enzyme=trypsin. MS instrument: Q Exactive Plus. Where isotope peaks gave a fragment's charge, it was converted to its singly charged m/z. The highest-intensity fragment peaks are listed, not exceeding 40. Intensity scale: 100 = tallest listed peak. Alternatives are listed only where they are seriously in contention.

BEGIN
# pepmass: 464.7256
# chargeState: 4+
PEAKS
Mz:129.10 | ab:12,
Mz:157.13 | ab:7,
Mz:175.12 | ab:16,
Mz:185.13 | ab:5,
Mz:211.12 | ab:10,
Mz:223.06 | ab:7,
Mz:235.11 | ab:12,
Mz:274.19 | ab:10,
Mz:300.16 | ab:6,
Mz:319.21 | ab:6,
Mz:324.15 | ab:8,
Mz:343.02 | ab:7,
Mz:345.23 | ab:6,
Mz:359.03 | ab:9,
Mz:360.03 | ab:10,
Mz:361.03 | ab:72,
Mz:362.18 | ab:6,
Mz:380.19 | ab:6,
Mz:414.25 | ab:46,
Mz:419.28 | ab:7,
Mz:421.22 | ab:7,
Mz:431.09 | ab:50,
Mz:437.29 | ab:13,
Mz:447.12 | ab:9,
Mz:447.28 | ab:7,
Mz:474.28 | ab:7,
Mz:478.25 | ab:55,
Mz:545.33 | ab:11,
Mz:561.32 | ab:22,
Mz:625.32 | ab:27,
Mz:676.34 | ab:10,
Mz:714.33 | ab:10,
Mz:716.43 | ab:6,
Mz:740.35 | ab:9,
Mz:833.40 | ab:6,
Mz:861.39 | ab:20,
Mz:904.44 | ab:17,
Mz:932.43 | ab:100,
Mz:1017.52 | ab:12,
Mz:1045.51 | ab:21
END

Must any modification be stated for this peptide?
Yes, report oxidation on M14.

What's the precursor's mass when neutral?
Neutral mass = 4 × (m/z − 1.00728) = 1854.873 Da.

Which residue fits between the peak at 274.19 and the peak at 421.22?
Difference 147.03, in line with methionine (M) with oxidation (residue mass 147.04).

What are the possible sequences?
FKDHDFAAIADFGM[+15.9949]VR [99%]

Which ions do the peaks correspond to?
int(AI-CO) 157.13; y1 175.12; int(AI) 185.13; y2 274.19; int(IAD) 300.16; y4-CH4SO 414.25; y3 421.22; y4 478.25; y5-CH4SO 561.32; y5 625.32; y6-CH4SO 676.34; y6 740.35; a7 833.40; b7 861.39; a8 904.44; b8 932.43; a9 1017.52; b9 1045.51

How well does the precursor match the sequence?
+0.5 ppm, based on a calculated m/z of 464.7254.

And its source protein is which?
Purine nucleoside phosphorylase DeoD-type (deoD, A0A144DXX3), residues 121 to 136 (not unique: other genes encoding it, 1).